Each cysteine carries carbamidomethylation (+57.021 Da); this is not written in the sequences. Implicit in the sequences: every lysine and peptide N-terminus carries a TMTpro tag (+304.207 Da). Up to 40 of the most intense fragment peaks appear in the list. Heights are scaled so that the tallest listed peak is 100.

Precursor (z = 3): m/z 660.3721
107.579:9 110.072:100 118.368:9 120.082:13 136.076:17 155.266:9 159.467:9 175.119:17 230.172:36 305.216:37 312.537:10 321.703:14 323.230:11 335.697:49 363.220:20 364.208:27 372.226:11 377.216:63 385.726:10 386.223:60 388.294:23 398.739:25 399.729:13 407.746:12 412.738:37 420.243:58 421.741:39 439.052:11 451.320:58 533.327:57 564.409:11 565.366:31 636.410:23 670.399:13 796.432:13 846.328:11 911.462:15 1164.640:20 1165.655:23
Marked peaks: imm. H (110.072) | b4-H2O++ (377.216) | b4++ (386.223) | y1+ (451.320) | b1+ (420.243) | b2+ (533.327) | b3++ (335.697) | b5++ (421.741) | b5-H2O++ (412.738) | whole tag (305.216) | y2+ (565.366) | y3+ (636.410) | b8-H2O+ (1165.655) | y5+ (911.462) | y4+ (796.432)
Ranking:
  DIHTALLDCANK (0.99)
Modifications: only the fixed ones | Elemental formula: C73[13C]14H145N19[15N]4O26S | Calculated mass: 1978.0803 Da | Backbone bonds with an ion: 10 of 11 | From protein: Mediator of RNA polymerase II transcription subunit 29 (Med29, Q9DB91) | Residues: 172-183 | Observed mass: 1978.094 Da

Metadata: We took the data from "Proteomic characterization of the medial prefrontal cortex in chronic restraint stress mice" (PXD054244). Sample origin: Mus musculus. Conditions of this sample: material: medial prefrontal cortex. Peptides were generated by digestion with trypsin. Note that the instrument was Orbitrap Fusion Lumos.